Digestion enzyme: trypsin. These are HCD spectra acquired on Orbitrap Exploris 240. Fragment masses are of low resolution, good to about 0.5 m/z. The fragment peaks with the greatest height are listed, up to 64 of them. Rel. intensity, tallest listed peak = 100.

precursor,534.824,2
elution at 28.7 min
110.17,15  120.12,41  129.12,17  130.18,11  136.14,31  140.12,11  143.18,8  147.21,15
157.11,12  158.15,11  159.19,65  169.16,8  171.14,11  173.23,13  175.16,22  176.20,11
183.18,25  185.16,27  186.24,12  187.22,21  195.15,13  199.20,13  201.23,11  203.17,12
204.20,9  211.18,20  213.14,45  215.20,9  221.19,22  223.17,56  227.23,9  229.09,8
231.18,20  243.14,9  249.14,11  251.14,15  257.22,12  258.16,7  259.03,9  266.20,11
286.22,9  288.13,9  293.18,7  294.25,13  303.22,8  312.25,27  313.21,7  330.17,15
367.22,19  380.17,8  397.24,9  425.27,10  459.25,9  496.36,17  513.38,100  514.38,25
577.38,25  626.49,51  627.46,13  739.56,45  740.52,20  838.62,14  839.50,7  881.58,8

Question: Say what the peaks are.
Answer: 175.16 y1; 203.17 a2; 213.14 b2-H2O; 231.18 b2; 257.22 y4^2; 286.22 y2-NH3; 303.22 y2; 312.25 b3-H2O; 330.17 b3; 425.27 b4-H2O; 496.36 y4-NH3; 513.38 y4; 514.38 y4 13C; 626.49 y5; 627.46 y5 13C; 739.56 y6; 740.52 y6 13C; 838.62 y7; 839.50 y7 13C

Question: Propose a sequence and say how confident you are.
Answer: ETVILPIQR [0.99]